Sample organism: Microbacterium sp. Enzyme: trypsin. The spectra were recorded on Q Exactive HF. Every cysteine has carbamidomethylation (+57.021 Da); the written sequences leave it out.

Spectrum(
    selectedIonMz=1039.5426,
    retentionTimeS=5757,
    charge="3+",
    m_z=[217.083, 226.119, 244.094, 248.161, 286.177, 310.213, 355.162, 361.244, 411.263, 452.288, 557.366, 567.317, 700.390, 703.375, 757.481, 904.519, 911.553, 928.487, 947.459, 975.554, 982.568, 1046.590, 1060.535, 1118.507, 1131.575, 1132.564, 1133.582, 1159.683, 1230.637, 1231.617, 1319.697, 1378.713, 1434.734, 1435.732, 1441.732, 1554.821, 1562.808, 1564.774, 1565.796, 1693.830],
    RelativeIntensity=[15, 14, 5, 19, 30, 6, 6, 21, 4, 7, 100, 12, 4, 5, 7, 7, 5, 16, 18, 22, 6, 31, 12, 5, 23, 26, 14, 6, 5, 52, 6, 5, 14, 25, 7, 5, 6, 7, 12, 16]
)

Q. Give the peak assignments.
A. 248.161: y2; 361.244: y3; 557.366: y5; 757.481: y7; 904.519: y8; 975.554: y9; 1046.590: y10; 1159.683: y11; 1319.697: y12; 1434.734: y13; 1562.808: y14; 217.083: b2; 1118.507: b10; 1441.732: b13; 1554.821: b14; 911.553: y9-CH4SO; 226.119: int(PQ); 244.094: int(QD); 310.213: int(IPV); 355.162: int(PQE); 411.263: int(PVLT); 452.288: int(QIPL); 567.317: int(PLLQD); 1435.732: y13 13C

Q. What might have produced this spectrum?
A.
#1 SESPQEFKGQIPLLQDCLAAM(ox)SIPVLTK - almost certain, 99%
Apparently also in the isolation window: TALVEEGFVALSCGAFHIR, charge 2, m/z 1039.03; its peaks: 286.177: b3; 700.390: y6; 947.459: y8; 1060.535: y9; 1131.575: y10; 1230.637: y11